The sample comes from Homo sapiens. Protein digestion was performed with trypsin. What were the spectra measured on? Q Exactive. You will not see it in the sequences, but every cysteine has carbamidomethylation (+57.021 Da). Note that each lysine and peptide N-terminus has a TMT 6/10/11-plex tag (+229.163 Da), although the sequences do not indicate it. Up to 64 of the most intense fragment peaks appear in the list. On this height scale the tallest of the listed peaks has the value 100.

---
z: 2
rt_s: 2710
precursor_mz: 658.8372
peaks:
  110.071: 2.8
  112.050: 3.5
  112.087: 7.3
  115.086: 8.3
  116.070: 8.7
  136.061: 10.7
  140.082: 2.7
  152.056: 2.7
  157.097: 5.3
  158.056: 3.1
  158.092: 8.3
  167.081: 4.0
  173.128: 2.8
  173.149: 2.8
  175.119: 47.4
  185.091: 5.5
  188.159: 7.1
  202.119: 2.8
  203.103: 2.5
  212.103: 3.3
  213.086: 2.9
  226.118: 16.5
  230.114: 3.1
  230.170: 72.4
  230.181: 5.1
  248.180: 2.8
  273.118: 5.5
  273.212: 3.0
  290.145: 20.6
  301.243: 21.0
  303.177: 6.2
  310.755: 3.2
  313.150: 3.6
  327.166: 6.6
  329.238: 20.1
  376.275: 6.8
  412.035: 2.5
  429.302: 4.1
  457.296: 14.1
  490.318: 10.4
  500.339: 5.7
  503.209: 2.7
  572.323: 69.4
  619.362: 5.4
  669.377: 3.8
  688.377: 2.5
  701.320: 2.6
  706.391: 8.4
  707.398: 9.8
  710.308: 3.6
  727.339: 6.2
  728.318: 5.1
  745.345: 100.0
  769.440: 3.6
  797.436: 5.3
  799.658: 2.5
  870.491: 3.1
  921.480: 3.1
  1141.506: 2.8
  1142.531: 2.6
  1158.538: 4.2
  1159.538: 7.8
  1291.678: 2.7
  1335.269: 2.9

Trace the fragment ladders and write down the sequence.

The precursor at m/z 658.8372, charge 2+, has a neutral mass of 1315.660 Da.

The y series goes from the C-terminus, and its starting value is water plus a proton (19.018):
y1 175.119: +156.101 = R
y2 290.145: +115.026 = D
y 745.345: +455.200 = residues not identified by this step
From the last y ion to the intact peptide (MH+): 571.32 = residues not identified by this step

b series (read from the N-terminus; start 1.007, a proton):
b1 329.238: +328.231 = V with the terminal +229.16
b2 457.296: +128.058 = Q
b3 572.323: +115.027 = D
b4 669.377: +97.054 = P
b5 797.436: +128.059 = Q

Between the cleavages of b 797.436 and y 290.145, by the precursor mass: 230.09 = maybe E + T, or M + V; order not shown

Sequence with mass gaps: VQDPQ[gap 230.09]DR.

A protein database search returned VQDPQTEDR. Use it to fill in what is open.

230.09 Da is TE, whose residues add up to 230.090.
The whole peptide comes to 1315.657 Da, against 1315.660 measured.

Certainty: 99%
Ions assigned:
112.087	imm R-NH3
158.092	y(1)-NH3
175.119	y(1)
185.091	internal-DP-CO
202.119	internal-QT-CO
212.103	internal-QT-H2O
213.086	internal-DP
226.118	internal-PQ
230.114	internal-QT
230.170	tag ion
273.118	y(2)-NH3
290.145	y(2)
301.243	a(1)
327.166	internal-PQT
329.238	b(1)
429.302	a(2)
457.296	b(2)
503.209	y(4)-NH3
572.323	b(3)
669.377	b(4)
727.339	y(6)-H2O
728.318	y(6)-NH3
745.345	y(6)
769.440	a(5)
797.436	b(5)